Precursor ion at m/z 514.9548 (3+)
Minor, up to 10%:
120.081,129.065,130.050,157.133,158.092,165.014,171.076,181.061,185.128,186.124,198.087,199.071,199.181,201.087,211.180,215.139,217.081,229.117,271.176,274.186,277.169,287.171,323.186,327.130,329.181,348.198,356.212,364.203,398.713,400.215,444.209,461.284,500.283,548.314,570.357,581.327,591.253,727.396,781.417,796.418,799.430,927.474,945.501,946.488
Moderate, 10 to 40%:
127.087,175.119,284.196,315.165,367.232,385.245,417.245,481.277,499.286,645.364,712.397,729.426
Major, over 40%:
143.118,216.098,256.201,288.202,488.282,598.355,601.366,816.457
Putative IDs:
- [Carbamidomethyl]-LITNVESQLAEIR 70%
- anything else 30%
Precursor neutral mass: 1541.843 Da
Peak assignments: 143.118: a1 | 157.133: int LA-CO | 158.092: y1-NH3 | 175.119: y1 | 185.128: int LA | 198.087: int TN-H2O | 199.071: int ES-H2O | 201.087: int AE | 215.139: int IT | 216.098: int TN | 217.081: int ES | 229.117: int VE | 256.201: a2 | 271.176: y2-NH3 | 284.196: b2 | 288.202: y2 | 315.165: int TNV | 329.181: int ITN | 356.212: y6-H2O++ | 367.232: b3-H2O | 385.245: b3 | 400.215: y3-NH3 | 417.245: y3 | 444.209: int TNVE | 481.277: b4-H2O | 488.282: y4 | 499.286: b4 | 570.357: a5 | 581.327: b5-NH3 | 598.355: b5 | 601.366: y5 | 712.397: y6-NH3 | 727.396: b6 | 729.426: y6 | 796.418: b7-H2O | 799.430: y7-NH3 | 816.457: y7 | 945.501: y8

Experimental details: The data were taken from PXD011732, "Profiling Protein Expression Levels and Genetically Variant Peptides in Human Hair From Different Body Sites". Sample species: Homo sapiens. The protease here was trypsin. Instrument used: Q Exactive. Fragmentation used: HCD.